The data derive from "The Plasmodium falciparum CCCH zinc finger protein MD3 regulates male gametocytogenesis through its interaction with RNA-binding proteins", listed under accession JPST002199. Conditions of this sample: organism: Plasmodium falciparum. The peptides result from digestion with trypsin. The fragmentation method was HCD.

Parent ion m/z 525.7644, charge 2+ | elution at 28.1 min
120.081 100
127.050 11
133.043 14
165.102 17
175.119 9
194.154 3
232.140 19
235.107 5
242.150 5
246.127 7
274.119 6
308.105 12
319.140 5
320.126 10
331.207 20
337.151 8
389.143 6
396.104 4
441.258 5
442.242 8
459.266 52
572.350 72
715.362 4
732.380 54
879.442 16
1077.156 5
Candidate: GNFC[Carbamidomethyl]IQVGR
Certainty: 0.90
Modified residues: carbamidomethylation on C4
Mass error: +6.3 ppm
Bond coverage: 7 of 8
Peak labels:
120.08 imm(F)
133.04 imm(C(cam))
175.12 y_1
232.14 y_2
242.15 int. IQ
308.11 int. FC[Carbamidomethyl]
319.14 b_3
331.21 y_3
441.26 y_4-H2O
442.24 y_4-NH3
459.27 y_4
572.35 y_5
715.36 y_6-NH3
732.38 y_6
879.44 y_7